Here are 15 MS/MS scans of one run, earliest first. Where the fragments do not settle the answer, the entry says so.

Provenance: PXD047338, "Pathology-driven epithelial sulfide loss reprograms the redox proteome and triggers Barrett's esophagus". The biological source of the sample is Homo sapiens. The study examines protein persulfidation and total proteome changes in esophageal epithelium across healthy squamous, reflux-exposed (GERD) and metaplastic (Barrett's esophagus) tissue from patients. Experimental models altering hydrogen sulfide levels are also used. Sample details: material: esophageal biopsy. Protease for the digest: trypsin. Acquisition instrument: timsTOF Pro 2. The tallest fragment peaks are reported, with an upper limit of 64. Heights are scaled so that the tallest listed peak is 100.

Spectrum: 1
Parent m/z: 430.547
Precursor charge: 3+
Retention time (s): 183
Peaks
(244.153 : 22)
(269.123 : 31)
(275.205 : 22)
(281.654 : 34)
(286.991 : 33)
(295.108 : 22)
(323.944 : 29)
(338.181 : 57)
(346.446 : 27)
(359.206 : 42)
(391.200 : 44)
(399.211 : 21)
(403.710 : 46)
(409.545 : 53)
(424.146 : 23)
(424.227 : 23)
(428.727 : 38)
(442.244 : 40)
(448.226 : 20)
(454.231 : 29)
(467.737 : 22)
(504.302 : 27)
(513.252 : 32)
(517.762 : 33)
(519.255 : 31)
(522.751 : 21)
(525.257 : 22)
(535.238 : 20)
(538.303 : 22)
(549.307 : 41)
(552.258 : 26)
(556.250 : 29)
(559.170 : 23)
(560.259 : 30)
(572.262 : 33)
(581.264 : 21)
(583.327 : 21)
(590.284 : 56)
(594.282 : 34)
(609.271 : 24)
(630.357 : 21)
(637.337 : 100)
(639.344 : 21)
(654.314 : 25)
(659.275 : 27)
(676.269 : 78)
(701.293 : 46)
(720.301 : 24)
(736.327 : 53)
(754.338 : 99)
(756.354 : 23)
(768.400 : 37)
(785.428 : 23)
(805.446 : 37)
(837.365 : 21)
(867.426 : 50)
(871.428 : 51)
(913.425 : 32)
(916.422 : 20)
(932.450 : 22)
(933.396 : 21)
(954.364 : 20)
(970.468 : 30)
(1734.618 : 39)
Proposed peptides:
  KFM[Oxidation]ETTM[Oxidation]NKK (99%)
Formula: C54H92N14O18S2
Calculated mass: 1288.6155 Da
From protein: Guanylate-binding protein 6 (GBP6, Q6ZN66)
Protein positions: 382-391
Protein's organism: Homo sapiens
Labelled peaks:
y2 275.205
b3-CH4SO 359.206
y4-NH3 519.255
b4 552.258
b9(2+) 572.262
y9(2+) 581.264
y5 637.337
b6-H2O 736.327
b6 754.338
y7 867.426

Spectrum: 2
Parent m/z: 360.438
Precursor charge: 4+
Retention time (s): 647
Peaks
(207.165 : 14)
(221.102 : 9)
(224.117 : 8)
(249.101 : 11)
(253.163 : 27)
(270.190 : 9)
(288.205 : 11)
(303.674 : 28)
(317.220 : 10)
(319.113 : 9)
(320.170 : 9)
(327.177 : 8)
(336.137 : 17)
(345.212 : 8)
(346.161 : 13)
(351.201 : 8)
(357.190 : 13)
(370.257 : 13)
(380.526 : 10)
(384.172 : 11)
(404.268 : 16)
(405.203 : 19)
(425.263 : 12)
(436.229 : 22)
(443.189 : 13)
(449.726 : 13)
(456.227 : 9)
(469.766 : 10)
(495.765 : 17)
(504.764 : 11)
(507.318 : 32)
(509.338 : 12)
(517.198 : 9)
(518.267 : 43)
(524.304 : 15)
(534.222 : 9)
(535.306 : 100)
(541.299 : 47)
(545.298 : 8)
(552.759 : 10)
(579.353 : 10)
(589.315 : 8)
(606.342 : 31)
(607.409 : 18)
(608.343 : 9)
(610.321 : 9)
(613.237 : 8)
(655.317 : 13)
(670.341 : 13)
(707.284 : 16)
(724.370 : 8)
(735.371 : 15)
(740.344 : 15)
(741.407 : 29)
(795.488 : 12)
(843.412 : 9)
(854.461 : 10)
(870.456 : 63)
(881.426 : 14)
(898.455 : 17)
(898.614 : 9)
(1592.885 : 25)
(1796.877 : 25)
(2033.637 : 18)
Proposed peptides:
  LRQHAYEHSLGK (90%)
Formula: C63H99N21O18
Calculated mass: 1437.7477 Da
From protein: Perilipin-3 (PLIN3, O60664)
Protein positions: 246-257
Protein's organism: Homo sapiens
Labelled peaks:
y6(3+) 224.117
b2-NH3 253.163
b2 270.190
b5(2+) 303.674
y3 317.220
a3 370.257
b7(2+) 449.726
internal YEHS 517.198
b8(2+) 518.267
b4 535.306
y5 541.299
b9-H2O(2+) 552.759
b5-NH3 589.315
b5 606.342
y6 670.341
a7 870.456
b7-NH3 881.426
b7 898.455

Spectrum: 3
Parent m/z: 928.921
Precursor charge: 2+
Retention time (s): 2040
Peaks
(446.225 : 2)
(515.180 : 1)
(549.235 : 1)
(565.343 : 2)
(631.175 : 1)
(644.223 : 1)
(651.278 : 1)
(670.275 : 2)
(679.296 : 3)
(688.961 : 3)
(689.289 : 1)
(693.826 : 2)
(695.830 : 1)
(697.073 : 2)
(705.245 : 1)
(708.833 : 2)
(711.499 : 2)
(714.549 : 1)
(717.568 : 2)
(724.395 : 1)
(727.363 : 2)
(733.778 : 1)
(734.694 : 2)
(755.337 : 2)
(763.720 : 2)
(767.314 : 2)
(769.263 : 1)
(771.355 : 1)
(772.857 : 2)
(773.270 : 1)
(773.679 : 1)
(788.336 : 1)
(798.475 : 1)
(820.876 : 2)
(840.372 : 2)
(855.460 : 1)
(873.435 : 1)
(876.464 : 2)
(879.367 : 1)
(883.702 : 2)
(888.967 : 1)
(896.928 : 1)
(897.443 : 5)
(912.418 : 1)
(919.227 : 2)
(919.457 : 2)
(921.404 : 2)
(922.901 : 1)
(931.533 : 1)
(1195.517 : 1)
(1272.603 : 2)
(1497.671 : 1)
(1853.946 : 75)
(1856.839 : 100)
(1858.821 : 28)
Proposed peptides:
  TDKTM[Oxidation]TELEIDM[Oxidation]NQR (90%)
Formula: C73H125N21O31S2
Calculated mass: 1855.8292 Da
From protein: Ubiquitin carboxyl-terminal hydrolase 5 (USP5, P45974)
Protein positions: 289-303
Protein's organism: Homo sapiens
Labelled peaks:
b4 446.225
y5 679.296
y13(2+) 820.876
prec-CH4SO(2+) 896.928
y7 921.404
prec 1856.839

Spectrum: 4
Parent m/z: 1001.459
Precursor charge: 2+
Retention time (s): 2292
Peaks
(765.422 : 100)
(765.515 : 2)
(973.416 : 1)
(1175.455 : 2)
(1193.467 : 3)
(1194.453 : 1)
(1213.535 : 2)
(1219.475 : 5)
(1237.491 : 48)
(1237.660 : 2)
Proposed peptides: unassigned

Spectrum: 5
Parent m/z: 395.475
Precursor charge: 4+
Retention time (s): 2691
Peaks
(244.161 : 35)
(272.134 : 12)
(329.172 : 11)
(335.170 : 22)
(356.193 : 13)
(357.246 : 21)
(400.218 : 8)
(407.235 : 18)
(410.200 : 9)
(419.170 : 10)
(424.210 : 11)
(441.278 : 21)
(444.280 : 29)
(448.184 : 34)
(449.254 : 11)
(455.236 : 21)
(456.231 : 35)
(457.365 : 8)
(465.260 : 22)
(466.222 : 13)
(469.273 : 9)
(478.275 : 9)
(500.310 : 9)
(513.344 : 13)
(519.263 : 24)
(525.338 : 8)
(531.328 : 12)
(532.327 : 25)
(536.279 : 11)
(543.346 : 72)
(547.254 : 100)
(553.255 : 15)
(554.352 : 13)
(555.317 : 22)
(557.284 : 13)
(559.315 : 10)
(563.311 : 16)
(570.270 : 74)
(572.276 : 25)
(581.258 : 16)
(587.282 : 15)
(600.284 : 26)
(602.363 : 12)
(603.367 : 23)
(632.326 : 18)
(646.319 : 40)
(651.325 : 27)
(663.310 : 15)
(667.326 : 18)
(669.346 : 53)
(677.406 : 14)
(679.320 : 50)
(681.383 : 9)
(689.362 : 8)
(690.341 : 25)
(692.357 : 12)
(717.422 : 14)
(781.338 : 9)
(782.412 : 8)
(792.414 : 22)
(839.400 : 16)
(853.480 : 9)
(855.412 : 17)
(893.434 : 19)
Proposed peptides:
  LKAQLNELVNSHGR (90%)
Formula: C67H115N23O21
Calculated mass: 1577.8638 Da
From protein: Envoplakin (EVPL, Q92817)
Protein positions: 1273-1286
Protein's organism: Homo sapiens
Labelled peaks:
y6(2+) 335.170
b4 441.278
y4 456.231
y5-NH3 553.255
b5 554.352
y5 570.270
y6-H2O 651.325
y6 669.346
y7 782.412
y8-H2O 893.434

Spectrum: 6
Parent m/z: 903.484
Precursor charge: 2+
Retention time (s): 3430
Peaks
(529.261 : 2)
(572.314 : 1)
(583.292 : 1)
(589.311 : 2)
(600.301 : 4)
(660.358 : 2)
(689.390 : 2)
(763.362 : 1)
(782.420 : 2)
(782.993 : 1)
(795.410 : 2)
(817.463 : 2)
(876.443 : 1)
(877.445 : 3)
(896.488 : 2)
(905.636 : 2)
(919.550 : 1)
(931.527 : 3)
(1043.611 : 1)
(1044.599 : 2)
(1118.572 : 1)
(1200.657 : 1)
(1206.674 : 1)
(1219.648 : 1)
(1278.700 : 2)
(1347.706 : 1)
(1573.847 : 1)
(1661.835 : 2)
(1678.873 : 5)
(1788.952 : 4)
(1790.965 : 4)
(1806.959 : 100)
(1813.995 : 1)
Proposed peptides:
  KDVDAAYLNKVELEAK (90%)
Formula: C80H132N20O27
Calculated mass: 1804.9571 Da
From protein: Keratin, type II cytoskeletal 4 (KRT4, P19013)
Protein positions: 246-261
Protein's organism: Homo sapiens
Labelled peaks:
b5 529.261
y5 589.311
b6 600.301
b7 763.362
b8 876.443
y9 1043.611
b10 1118.572
y10 1206.674

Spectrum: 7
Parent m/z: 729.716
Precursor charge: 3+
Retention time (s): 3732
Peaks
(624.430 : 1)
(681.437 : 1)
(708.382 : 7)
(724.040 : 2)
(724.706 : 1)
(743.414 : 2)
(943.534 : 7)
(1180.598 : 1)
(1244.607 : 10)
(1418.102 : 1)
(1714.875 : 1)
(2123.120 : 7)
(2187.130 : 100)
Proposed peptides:
  RILAGLGFDPEM[Oxidation]QNRPTQK (90%)
Formula: C94H155N29O29S
Calculated mass: 2186.1266 Da
From protein: ATP-binding cassette sub-family F member 1 (ABCF1, Q8NE71)
Protein positions: 433-451
Protein's organism: Homo sapiens
Labelled peaks:
b6 624.430
b7 681.437
prec-CH4SO(3+) 708.382
prec-NH3(3+) 724.040
y6 743.414
b9 943.534
y10 1244.607
b15 1714.875
prec 2187.130

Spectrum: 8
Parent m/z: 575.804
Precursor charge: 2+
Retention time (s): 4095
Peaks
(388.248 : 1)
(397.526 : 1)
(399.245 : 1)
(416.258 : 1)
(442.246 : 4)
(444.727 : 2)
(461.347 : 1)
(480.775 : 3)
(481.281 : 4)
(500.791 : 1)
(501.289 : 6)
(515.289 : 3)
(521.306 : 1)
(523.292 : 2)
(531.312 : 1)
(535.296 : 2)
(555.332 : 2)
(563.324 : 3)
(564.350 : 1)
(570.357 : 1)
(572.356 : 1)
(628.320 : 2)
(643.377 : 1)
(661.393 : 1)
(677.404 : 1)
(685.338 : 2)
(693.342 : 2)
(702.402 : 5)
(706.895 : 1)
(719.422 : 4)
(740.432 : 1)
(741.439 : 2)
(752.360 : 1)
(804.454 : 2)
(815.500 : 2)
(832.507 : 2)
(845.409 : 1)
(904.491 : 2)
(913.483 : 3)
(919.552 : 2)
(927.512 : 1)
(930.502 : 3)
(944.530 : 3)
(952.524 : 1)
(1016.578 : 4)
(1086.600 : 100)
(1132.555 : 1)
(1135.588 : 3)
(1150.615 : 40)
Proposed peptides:
  [Acetyl]-M[Oxidation]ELFLAGRR (90%)
Formula: C50H83N15O14S
Calculated mass: 1149.5965 Da
From protein: L-xylulose reductase (DCXR, Q7Z4W1)
Protein positions: 1-9
Protein's organism: Homo sapiens
Labelled peaks:
y4-NH3 442.246
y8(2+) 481.281
y5-NH3 555.332
y5 572.356
y6-NH3 702.402
y6 719.422
y7 832.507
y8-NH3 944.530

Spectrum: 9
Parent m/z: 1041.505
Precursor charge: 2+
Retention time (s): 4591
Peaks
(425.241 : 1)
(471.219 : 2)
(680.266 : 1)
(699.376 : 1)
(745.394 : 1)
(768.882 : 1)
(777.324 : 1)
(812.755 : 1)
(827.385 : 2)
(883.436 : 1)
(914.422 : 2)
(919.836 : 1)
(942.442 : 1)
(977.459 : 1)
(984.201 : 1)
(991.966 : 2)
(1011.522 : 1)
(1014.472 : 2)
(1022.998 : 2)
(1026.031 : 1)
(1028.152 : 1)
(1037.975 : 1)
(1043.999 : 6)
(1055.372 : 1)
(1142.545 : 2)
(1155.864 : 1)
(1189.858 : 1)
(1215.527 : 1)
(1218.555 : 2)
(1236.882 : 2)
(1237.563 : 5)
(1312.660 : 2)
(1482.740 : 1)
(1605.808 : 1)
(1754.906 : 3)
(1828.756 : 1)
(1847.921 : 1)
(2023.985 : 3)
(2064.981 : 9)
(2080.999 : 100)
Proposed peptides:
  DQNLENLIEVNSHVSENK (90%)
Formula: C86H140N26O34
Calculated mass: 2081.0025 Da
From protein: Sciellin (SCEL, O95171)
Protein positions: 544-561
Protein's organism: Homo sapiens
Labelled peaks:
b4 471.219
b7 827.385
y8 914.422
y10 1142.545
y13 1482.740
b14 1605.808

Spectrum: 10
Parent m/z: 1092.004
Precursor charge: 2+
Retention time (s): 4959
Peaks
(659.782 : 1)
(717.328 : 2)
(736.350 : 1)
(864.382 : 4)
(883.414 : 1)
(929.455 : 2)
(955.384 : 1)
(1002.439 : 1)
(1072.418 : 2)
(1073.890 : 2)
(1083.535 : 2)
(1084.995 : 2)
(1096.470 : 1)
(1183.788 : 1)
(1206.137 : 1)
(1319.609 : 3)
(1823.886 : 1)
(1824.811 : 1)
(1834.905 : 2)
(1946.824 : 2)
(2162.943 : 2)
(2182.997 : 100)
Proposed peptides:
  YYHASLEPVDFVNAADESR (60%)
  other (40%)
Labelled peaks:
b6-H2O 717.328
b7 864.382
y12 1319.609
prec 2182.997

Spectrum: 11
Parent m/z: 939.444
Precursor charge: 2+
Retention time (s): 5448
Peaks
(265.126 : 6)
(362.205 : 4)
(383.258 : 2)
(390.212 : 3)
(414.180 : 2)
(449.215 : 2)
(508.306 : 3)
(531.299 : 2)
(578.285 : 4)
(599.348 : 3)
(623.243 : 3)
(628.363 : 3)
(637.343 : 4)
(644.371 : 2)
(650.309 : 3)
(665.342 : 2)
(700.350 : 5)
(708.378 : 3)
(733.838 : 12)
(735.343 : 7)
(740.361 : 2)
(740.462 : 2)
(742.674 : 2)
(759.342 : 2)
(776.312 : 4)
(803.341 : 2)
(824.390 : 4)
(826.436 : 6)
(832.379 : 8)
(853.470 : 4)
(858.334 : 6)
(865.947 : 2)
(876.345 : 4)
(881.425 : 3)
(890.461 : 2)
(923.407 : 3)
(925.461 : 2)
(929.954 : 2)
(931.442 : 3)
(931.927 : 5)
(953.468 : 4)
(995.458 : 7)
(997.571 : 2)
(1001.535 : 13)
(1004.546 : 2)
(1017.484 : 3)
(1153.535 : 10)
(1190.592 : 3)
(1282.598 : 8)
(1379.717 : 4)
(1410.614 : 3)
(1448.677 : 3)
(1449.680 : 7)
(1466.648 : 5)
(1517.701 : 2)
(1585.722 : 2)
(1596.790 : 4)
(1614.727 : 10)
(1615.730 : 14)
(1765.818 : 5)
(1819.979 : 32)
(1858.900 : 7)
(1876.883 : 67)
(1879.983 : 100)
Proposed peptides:
  TLFAYEGTNEDELTFK (90%)
Formula: C85H124N18O30
Calculated mass: 1876.8731 Da
From protein: CD2-associated protein (CD2AP, Q9Y5K6)
Protein positions: 276-291
Protein's organism: Homo sapiens
Labelled peaks:
b3 362.205
y4 508.306
y5 637.343
y6-NH3 735.343
y14(2+) 832.379
y7 881.425
y8 995.458
y10 1153.535
y11 1282.598
b13-NH3 1466.648

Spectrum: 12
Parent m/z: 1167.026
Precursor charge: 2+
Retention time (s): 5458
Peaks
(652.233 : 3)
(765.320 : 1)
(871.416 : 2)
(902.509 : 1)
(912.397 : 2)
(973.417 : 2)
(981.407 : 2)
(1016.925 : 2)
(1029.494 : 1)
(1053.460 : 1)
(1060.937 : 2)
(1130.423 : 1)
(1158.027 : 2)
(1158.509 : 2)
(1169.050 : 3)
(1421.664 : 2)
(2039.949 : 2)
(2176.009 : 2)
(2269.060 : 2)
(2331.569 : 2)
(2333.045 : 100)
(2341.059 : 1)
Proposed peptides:
  EM[Oxidation]VEM[Oxidation]LFSDDSDLQLATTQK (60%)
  other (40%)
Labelled peaks:
b5 652.233
b6 765.320
b7 912.397
b8-H2O 981.407
prec-H2O(2+) 1158.027
prec-NH3(2+) 1158.509
y13 1421.664
y18-NH3 2039.949
prec 2333.045

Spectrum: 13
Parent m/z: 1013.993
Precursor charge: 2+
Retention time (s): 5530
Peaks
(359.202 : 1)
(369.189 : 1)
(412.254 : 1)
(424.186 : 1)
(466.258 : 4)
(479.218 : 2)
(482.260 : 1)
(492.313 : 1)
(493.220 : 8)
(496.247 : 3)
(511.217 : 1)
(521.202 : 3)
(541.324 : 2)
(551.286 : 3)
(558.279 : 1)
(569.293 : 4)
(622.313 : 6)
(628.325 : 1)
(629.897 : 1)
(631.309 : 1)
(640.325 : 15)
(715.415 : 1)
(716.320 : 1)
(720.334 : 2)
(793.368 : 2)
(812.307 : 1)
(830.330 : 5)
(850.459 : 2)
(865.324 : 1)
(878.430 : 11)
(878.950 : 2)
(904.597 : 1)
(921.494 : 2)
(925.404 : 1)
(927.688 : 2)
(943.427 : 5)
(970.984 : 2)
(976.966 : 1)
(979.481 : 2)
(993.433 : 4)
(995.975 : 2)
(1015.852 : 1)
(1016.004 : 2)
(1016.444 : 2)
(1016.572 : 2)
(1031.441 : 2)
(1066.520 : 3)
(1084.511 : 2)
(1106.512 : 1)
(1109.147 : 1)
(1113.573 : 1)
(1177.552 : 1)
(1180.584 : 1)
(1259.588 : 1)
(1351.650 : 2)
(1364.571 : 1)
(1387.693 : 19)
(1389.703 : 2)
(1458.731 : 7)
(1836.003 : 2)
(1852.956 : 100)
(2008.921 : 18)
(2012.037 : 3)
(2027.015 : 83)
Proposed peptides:
  SSPPSIAPLALDSADLSEEK (90%)
Formula: C87H143N21O34
Calculated mass: 2026.0106 Da
From protein: Eukaryotic translation initiation factor 2D (EIF2D, P41214)
Protein positions: 183-202
Protein's organism: Homo sapiens
Labelled peaks:
b6-H2O 551.286
b6 569.293
b7-H2O 622.313
b7 640.325
y6 720.334
b9 850.459
b10 921.494
y9 993.433
b11-H2O 1016.572
y10 1106.512
y11 1177.552
y13 1387.693
y14 1458.731
y18 1852.956
prec 2027.015

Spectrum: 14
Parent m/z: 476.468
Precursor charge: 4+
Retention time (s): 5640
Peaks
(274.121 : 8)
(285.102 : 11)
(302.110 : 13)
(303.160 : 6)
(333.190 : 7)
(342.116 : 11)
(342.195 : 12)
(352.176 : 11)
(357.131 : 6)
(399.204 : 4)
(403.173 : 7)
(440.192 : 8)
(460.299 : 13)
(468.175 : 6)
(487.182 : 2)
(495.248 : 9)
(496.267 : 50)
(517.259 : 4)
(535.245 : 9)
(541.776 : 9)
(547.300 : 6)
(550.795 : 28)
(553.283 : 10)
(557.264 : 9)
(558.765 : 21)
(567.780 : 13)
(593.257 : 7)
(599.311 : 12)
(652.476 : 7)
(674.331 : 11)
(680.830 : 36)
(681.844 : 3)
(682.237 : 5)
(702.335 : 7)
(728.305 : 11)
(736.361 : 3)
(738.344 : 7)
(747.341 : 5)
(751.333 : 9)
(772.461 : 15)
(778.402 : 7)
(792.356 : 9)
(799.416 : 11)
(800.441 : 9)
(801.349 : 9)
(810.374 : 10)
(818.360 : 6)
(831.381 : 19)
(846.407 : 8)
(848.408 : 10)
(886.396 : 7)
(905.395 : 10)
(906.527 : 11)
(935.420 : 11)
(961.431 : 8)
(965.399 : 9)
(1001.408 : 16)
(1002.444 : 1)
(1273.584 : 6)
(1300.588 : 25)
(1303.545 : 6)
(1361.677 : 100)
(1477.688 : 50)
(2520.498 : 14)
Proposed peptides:
  GPSWDPFRDWYPHSR (90%)
Formula: C89H115N25O23
Calculated mass: 1901.8598 Da
From protein: Heat shock protein beta-1 (HSPB1, P04792)
Protein positions: 13-27
Protein's organism: Homo sapiens
Labelled peaks:
y3 399.204
y4 496.267
y8(2+) 558.765
y10(2+) 680.830
y11(2+) 738.344
y12(2+) 831.381

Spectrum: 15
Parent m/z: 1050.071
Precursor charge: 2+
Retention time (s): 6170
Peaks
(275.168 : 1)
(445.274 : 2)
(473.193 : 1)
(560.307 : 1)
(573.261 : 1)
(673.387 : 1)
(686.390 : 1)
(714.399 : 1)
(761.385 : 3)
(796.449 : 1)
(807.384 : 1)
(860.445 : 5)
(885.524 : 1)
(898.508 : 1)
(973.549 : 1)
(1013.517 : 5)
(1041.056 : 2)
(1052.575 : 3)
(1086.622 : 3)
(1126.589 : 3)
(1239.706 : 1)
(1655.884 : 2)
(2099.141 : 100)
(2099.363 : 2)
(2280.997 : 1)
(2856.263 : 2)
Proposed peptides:
  GKDLSM[Oxidation]IVLLPNEIDGLQK (90%)
Formula: C92H159N23O30S
Calculated mass: 2098.1344 Da
Labelled peaks:
y2 275.168
y4 445.274
y5 560.307
y6 673.387
b7 761.385
b8 860.445
b9 973.549
y9 1013.517
prec-H2O(2+) 1041.056
b10 1086.622
y10 1126.589
y11 1239.706
prec 2099.141